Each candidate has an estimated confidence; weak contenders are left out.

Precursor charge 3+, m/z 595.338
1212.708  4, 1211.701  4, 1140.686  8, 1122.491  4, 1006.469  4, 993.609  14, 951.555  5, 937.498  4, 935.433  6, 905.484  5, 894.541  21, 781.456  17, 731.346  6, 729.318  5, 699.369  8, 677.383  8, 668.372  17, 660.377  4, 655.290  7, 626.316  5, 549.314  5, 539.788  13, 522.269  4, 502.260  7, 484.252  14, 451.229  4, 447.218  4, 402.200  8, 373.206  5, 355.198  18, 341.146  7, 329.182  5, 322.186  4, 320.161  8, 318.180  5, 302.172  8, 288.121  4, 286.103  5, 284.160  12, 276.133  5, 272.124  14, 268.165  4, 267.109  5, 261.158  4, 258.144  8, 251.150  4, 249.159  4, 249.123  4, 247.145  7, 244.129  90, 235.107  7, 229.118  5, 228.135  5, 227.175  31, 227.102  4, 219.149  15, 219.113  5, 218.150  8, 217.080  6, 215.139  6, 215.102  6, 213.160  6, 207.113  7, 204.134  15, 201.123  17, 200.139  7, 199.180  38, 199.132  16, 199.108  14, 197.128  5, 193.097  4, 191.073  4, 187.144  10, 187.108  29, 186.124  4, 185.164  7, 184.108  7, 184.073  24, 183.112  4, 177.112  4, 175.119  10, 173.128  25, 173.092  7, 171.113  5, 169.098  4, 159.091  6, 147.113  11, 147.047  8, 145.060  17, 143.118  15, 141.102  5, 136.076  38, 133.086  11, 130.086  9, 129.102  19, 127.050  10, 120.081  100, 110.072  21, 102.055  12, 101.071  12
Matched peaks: 102.055 imm(E); 110.072 imm(H); 120.081 imm(F); 129.102 y(1)-H2O; 130.086 y(1)-NH3; 145.060 a(1); 147.113 y(1); 200.139 y(2)-H2O; 201.123 y(2)-NH3; 218.150 y(2); 244.129 a(2); 272.124 b(2); 284.160 int(SLT-H2O); 302.172 int(SLT); 318.180 int(AFV); 320.161 int(TAF); 322.186 int(ALH); 329.182 y(3)-H2O; 341.146 b(3)-H2O; 373.206 int(SLTA); 451.229 int(ALHE); 484.252 y(4); 626.316 b(6)-H2O; 668.372 y(6); 781.456 y(7); 894.541 y(8); 993.609 y(9); 1140.686 y(10)
Leading candidate: (+57.02)-DVSLTAFVLIALHEAK
P(correct): 55%
Alternative assignments: D(+57.02)VSLTAFVLIALHEAK (15%); something else (30%)

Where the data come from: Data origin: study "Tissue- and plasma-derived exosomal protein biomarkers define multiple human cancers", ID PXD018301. The study's record names Homo sapiens and Mus musculus. The study profiles the proteome of exosomes and exomeres from cancer cell lines, tissue explants, plasma and other bodily fluids to find pan-exosome markers and cancer-specific exosomal protein biomarkers. The sample: strain: 4T1 (breast cancer cell line); material: exosomes from cell culture supernatant; extract: sequential ultracentrifugation, tryptic digest. Protease used: trypsin. Fragmentation = HCD.